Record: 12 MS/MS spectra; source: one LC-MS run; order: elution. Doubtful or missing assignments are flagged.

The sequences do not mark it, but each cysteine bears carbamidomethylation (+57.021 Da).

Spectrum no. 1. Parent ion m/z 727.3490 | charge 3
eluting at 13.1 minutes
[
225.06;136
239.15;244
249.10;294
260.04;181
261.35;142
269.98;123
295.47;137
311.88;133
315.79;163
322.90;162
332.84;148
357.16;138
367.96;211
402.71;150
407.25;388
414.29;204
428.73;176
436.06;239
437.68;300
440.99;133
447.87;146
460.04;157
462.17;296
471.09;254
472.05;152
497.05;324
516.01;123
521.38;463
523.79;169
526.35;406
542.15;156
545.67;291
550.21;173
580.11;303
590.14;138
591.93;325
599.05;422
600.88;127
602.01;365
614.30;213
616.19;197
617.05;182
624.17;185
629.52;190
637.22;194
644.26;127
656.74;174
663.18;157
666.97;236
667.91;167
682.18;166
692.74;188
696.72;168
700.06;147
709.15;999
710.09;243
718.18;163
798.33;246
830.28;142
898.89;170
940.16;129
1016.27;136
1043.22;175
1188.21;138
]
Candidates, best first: unassigned

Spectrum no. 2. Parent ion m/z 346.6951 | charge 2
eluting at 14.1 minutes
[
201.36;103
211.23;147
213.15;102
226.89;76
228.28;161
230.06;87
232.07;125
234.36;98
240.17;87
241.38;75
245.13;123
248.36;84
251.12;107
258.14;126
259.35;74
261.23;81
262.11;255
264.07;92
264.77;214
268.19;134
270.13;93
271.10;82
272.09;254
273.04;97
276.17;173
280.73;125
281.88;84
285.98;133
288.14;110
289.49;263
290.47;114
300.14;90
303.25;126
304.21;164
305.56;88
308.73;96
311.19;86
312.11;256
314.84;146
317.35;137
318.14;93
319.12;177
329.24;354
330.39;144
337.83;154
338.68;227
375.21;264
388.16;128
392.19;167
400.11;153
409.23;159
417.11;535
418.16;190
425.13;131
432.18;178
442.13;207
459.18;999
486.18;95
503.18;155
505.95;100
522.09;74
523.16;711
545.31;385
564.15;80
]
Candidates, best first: unknown

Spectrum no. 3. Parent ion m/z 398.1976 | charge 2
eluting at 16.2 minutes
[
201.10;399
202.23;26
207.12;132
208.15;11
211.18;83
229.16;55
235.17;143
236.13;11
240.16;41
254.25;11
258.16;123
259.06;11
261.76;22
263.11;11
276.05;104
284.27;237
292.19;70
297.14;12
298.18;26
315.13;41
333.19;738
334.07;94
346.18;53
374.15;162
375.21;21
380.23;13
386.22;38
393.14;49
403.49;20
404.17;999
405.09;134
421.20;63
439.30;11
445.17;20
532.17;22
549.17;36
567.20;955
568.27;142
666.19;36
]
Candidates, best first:
1. EVYAGEK (strong)
Backbone bonds with an ion: 5 of 6
Fragment matches:
m/z 201.10: a2
m/z 211.18: b2-H2O
m/z 229.16: b2
m/z 258.16: y2-H2O
m/z 276.05: y2
m/z 284.27: y5(2+)
m/z 315.13: y3-H2O
m/z 333.19: y3
m/z 374.15: b3-H2O
m/z 375.21: b3-H2O isotope
m/z 386.22: y4-H2O
m/z 404.17: y4
m/z 405.09: y4 isotope
m/z 445.17: b4-H2O
m/z 549.17: y5-H2O
m/z 567.20: y5
m/z 568.27: y5 isotope
m/z 666.19: y6

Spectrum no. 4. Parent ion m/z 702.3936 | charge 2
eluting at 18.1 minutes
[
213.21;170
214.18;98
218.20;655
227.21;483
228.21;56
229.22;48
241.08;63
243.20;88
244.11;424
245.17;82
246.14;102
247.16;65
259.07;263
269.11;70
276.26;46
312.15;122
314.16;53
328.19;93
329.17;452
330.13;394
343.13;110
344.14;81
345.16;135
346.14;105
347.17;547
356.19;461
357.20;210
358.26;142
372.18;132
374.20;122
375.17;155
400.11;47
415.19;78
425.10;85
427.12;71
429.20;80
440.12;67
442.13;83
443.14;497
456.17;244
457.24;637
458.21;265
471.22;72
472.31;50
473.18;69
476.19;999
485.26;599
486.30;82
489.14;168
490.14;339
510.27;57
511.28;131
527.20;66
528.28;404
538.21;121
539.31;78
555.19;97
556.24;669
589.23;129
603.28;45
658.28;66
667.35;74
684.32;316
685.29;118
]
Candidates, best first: none found

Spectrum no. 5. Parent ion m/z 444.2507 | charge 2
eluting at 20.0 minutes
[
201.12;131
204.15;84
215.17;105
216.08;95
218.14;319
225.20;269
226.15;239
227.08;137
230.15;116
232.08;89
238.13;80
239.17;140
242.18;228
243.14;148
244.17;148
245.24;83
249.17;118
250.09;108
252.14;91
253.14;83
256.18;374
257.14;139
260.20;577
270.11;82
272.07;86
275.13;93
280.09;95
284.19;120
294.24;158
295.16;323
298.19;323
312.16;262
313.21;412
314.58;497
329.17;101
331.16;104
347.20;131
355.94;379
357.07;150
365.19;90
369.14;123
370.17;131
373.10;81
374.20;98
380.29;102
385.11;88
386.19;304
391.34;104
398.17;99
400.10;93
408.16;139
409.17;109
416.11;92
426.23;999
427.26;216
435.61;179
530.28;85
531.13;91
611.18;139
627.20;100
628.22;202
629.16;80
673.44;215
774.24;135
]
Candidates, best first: no reliable match

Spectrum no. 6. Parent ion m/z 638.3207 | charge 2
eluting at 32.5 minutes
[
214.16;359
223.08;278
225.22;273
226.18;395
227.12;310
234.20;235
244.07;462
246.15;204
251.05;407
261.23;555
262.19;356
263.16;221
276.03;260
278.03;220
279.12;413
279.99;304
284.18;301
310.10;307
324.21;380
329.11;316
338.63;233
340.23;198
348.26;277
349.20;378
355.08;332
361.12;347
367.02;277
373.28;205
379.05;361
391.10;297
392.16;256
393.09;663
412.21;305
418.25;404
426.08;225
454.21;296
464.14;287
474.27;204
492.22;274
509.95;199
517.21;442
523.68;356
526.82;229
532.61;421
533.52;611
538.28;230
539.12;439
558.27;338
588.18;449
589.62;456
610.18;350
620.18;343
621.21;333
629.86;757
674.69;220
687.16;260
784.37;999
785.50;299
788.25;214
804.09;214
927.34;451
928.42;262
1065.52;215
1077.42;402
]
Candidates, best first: no reliable match

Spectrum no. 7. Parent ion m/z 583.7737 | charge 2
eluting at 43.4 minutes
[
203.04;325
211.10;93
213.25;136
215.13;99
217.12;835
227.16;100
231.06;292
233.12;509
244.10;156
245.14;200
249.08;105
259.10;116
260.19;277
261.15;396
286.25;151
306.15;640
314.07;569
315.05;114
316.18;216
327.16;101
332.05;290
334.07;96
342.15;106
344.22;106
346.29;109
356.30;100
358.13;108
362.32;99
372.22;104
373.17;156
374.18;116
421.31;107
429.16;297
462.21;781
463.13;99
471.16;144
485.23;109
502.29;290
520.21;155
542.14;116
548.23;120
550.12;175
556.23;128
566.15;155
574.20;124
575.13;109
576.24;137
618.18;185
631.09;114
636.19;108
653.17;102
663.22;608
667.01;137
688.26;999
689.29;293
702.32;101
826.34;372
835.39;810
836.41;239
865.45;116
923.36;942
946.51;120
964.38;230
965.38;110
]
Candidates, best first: none found

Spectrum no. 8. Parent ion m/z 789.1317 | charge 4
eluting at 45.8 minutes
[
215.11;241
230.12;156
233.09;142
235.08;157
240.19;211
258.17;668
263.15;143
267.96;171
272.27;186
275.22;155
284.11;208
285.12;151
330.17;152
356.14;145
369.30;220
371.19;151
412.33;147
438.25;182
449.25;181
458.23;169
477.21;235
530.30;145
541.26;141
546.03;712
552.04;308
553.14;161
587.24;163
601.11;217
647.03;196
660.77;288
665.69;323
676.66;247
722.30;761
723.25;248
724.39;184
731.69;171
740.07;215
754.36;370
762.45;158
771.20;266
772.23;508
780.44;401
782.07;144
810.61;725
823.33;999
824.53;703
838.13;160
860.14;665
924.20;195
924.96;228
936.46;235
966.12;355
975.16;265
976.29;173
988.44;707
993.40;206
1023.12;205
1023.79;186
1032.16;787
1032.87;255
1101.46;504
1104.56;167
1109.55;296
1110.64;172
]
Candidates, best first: no peptide assigned

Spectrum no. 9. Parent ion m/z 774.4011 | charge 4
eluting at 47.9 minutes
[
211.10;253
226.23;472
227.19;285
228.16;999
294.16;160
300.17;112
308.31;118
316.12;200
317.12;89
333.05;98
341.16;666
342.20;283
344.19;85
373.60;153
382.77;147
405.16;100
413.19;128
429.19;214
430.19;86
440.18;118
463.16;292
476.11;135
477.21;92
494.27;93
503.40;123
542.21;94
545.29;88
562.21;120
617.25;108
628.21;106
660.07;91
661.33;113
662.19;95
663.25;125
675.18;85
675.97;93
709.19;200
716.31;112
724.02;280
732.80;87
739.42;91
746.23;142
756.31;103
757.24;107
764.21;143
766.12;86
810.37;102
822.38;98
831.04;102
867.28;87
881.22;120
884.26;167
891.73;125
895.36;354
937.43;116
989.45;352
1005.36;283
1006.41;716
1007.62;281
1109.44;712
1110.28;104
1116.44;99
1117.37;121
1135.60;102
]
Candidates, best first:
1. AYDLVSIEDISRAAGYSKGAFYVHFVSK at M+1 (weak)
Fragment matches:
m/z 463.16: b4
m/z 562.21: b5
m/z 617.25: y5
m/z 716.31: y6
m/z 831.04: y15(2+)
m/z 1006.41: b9

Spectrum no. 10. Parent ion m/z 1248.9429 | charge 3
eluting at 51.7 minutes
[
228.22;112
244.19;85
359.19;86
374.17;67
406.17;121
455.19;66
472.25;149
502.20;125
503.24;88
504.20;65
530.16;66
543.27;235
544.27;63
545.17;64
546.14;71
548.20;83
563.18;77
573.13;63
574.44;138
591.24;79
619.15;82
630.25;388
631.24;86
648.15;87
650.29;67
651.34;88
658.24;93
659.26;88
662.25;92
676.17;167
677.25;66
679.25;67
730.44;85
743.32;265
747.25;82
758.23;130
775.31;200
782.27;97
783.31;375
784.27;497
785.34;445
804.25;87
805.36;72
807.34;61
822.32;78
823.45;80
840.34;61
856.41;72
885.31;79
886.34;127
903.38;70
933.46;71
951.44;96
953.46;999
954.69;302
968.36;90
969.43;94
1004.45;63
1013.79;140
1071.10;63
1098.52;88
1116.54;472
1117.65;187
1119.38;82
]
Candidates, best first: no reliable match

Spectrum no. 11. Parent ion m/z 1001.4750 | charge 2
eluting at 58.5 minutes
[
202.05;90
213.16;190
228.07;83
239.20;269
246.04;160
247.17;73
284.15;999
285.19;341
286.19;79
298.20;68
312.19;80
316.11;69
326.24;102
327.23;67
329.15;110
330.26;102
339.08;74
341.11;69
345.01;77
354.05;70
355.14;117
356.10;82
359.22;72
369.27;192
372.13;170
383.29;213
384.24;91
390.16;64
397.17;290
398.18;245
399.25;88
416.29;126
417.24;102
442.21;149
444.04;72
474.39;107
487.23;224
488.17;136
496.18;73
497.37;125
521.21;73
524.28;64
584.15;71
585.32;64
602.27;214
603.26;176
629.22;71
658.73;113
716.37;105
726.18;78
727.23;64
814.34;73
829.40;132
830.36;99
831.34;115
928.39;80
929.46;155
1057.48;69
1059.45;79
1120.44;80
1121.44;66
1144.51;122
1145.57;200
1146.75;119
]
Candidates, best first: no peptide assigned

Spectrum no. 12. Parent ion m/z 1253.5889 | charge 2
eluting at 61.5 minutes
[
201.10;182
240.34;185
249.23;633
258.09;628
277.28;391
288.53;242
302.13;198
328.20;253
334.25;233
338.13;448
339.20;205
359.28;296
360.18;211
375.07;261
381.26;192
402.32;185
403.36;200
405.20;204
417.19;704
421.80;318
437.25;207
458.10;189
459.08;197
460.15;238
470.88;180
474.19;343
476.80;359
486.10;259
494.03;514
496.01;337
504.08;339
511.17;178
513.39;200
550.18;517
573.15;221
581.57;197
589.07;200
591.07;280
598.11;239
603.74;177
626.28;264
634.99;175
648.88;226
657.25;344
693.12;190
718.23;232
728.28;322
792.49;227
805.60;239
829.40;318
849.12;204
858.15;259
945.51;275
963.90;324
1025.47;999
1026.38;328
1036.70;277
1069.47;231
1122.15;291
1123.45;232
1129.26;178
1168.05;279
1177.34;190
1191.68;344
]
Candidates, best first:
1. EVRM(+15.99)HWSEKYPEDLTDGEIR (very weak)
Fragment matches:
m/z 201.10: a2
m/z 417.19: y3
m/z 474.19: y4
m/z 589.07: y5

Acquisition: Taxonomy: Bacillus subtilis subsp. subtilis NCIB 3610 = ATCC 6051 = DSM 10. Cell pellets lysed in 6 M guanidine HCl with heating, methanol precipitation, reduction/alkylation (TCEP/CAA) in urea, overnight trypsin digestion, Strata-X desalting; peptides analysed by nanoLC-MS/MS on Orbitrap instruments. The sample: strain: NCIB 3610; material: pellicle biofilm cells; time: 32 h. The proteins were cleaved with trypsin. Fragmentation technique: HCD. Fragments were measured at unit resolution, so match them within 0.5 m/z.